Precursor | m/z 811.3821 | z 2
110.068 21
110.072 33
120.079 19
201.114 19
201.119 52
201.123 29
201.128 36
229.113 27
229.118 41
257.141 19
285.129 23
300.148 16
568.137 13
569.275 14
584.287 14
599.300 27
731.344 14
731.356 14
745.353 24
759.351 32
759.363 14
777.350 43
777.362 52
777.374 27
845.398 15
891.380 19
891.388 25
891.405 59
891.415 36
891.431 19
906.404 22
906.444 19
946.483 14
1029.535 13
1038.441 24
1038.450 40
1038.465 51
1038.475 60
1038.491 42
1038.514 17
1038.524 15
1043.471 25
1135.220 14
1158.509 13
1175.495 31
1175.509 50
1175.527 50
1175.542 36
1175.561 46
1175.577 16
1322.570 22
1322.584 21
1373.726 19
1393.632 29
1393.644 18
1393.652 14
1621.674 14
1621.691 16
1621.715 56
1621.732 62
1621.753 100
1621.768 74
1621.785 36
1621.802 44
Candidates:
* DIAFHFNPRFEDGG (very high)
Calculated monoisotopic mass: 1620.7321 Da
Mass error: +10.8 ppm
Precursor neutral mass: 1620.750 Da
Residues whose order the peaks leave open: D1-I2, P8-D12
Fragment annotation: y7 at 777.350, y8 at 891.388, y9 at 1038.465, y10 at 1175.527, y11 at 1322.584, y12 at 1393.632, b2 at 229.118, b3 at 300.148, b5 at 584.287, b6 at 731.356, b7 at 845.398, b12 2+ at 745.353, y7-H2O at 759.351, y10-NH3 at 1158.509, a2 at 201.123, parent at 1621.732, immonium H at 110.072, immonium F at 120.079

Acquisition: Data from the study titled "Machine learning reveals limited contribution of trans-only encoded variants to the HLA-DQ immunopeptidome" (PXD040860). The sample was prepared from Homo sapiens. Conditions of this sample: run type: fraction series; strain: IHW09100; material: HLA-homozygous B lymphoblastoid cells; medium: RPMI with 15% fetal bovine serum and sodium pyruvate; extract: HLA-DQ-bound peptides (SPVL3 antibody affinity eluate); fraction: RP-HPLC fraction 22. Protease treatment was omitted before the peptides were measured. The peptides were measured on TripleTOF 5600.